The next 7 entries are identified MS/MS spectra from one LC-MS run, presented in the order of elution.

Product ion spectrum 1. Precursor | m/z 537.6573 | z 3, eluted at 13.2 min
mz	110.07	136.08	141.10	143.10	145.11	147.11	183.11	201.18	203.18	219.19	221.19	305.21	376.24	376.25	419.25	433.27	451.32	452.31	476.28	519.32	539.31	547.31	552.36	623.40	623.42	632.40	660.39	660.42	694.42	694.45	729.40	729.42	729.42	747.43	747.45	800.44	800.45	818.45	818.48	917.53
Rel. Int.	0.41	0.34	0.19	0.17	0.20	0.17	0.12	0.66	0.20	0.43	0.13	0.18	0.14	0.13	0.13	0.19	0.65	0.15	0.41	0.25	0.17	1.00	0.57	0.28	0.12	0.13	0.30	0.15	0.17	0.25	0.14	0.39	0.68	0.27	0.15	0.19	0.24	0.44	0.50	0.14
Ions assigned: 451.32 (y1 +K[iTRAQ8plex]), 552.36 (y2 +T), 623.40 (y3 +A), 694.45 (y4 +A), 476.28 (b3 +[iTRAQ8plex]-GGG), 547.31 (b4 +A), 660.39 (b5 +L), 747.43 (b6 +S), 818.48 (b7 +A), 917.53 (b8 +V), 729.42 (b6-H2O), 800.45 (b7-H2O), 519.32 (a4), 305.21 (cleaved tag)
Peptide candidates:
- [iTRAQ8plex]-GGGALSAVAATK[iTRAQ8plex], 0.99

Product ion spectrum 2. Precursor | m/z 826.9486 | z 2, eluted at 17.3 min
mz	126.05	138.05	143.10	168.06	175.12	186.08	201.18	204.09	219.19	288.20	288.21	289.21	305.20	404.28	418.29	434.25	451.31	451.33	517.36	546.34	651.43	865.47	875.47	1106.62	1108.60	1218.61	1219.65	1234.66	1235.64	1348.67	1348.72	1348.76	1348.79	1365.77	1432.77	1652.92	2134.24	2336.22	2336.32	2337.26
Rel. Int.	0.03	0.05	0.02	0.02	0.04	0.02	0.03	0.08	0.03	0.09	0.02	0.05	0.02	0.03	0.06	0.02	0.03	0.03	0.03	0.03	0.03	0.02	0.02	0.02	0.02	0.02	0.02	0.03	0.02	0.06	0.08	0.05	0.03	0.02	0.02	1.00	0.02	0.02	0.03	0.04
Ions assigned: 175.12 (y1 +R), 875.47 (y8), 1219.65 (y12), 865.47 (b6)
Peptide candidates:
- [iTRAQ8plex]-EGSTVSVMGVVQR, 0.90

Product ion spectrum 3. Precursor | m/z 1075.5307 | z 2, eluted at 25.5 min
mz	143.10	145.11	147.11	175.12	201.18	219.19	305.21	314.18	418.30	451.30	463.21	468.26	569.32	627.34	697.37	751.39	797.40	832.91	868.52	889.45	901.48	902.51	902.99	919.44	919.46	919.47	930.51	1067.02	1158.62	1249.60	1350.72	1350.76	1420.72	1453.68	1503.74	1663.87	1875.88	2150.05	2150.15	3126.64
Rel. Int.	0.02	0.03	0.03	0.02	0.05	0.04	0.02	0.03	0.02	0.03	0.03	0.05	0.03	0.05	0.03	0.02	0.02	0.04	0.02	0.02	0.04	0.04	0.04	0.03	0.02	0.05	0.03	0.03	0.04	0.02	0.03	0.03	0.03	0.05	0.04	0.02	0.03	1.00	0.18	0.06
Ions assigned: 175.12 (y1 +R), 463.21 (y3 +C[Carbamidomethyl]Q), 919.47 (y7), 1249.60 (y11), 1453.68 (y13 +GF), 569.32 (b2 +[iTRAQ8plex]-YT), 697.37 (b3 +Q), 901.48 (b5 +GF), 1067.02 (precursor-NH3^2), 2150.05 (precursor)
Peptide candidates:
- [iTRAQ8plex]-YTQGFSGADITEIC[Carbamidomethyl]QR, 0.90

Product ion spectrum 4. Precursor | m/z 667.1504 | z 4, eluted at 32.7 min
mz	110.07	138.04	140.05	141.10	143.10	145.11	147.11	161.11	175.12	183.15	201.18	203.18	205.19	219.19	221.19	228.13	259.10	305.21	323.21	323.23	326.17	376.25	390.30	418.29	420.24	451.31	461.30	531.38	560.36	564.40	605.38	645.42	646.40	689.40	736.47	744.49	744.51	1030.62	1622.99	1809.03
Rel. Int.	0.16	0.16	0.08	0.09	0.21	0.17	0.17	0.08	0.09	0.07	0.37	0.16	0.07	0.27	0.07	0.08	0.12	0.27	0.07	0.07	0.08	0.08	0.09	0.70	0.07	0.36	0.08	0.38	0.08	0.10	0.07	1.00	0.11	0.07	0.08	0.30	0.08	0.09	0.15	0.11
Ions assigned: 451.31 (y1 +K[iTRAQ8plex]), 564.40 (y2 +L), 1622.99 (y9), 1809.03 (y11 +GE), 418.29 (b1 +[iTRAQ8plex]-I), 531.38 (b2 +I), 645.42 (b3 +N), 744.49 (b4 +V), 390.30 (a1), 228.13 (int. IN), 326.17 (int. PID), 305.21 (cleaved tag)
Peptide candidates:
- [iTRAQ8plex]-IINVIGEPIDEK[iTRAQ8plex]GDLK[iTRAQ8plex], 0.99

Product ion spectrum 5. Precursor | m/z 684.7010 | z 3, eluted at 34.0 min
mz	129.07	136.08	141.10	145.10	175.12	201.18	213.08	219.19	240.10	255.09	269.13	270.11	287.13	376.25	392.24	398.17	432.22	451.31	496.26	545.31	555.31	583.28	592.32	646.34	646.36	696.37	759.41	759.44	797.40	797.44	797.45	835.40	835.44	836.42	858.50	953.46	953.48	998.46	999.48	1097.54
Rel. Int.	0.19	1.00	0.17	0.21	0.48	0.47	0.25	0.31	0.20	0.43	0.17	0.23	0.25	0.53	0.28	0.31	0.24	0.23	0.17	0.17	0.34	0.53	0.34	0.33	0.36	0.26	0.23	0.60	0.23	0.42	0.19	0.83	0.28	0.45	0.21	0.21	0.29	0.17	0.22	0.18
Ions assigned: 175.12 (y1 +R), 432.22 (y4 +GAE), 545.31 (y5 +I), 646.36 (y6 +T), 759.44 (y7 +I), 858.50 (y8 +V), 392.24 (b1 +[iTRAQ8plex]-S), 555.31 (b2 +Y), 797.44 (b4 +EL), 287.13 (y2-NH3), 270.11 (int. PDG), 398.17 (int. PDGQ), 136.08 (imm. Y)
Peptide candidates:
- [iTRAQ8plex]-SYELPDGQVITIGAER, 0.99

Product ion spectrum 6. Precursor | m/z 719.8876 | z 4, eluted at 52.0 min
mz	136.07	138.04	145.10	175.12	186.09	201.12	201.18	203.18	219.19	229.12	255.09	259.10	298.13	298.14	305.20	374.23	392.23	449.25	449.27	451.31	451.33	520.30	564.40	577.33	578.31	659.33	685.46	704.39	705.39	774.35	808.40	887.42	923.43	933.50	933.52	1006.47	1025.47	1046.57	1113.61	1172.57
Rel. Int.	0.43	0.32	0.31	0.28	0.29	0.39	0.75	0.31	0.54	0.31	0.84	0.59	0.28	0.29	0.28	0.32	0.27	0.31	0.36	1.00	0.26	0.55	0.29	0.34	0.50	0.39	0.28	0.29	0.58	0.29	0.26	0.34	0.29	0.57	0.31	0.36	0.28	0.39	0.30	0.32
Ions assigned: 451.31 (y1 +K[iTRAQ8plex]), 564.40 (y2 +I), 449.27 (b2 +[iTRAQ8plex]-SG), 578.31 (b3 +E), 808.40 (b5 +TE), 923.43 (b6 +D), 1006.47 (b7-H2O)
Peptide candidates:
- [iTRAQ8plex]-SGETEDTFIADLSVGLSTGQIK[iTRAQ8plex], 0.90

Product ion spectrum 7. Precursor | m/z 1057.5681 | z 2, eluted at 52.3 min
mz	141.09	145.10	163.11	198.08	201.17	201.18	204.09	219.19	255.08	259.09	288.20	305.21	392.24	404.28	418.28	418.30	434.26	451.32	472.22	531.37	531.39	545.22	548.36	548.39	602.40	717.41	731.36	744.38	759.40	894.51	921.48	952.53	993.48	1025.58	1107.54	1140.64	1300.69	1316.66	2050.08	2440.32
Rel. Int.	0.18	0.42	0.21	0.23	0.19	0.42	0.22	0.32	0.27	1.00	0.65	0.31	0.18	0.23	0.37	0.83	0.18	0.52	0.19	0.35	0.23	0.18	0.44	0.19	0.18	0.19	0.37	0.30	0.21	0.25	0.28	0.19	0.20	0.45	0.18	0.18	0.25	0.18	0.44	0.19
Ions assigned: 288.20 (y2 +IR), 1107.54 (y10), 418.30 (b1 +[iTRAQ8plex]-I), 531.39 (b2 +I), 894.51 (b5 +AEY), 1025.58 (precursor-CH4SO^2)
Peptide candidates:
- [iTRAQ8plex]-IIAEYIWIGGSGM[Oxidation]DIR, 0.90

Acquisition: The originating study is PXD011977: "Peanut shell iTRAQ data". Taxon: Arachis hypogaea. Recorded for this sample: run type: fraction series; material: shell; extract: high-pH reversed-phase peptide fraction; itraq channels: mixed treatment conditions. The digestion used trypsin. Spectrometer: TripleTOF 5600.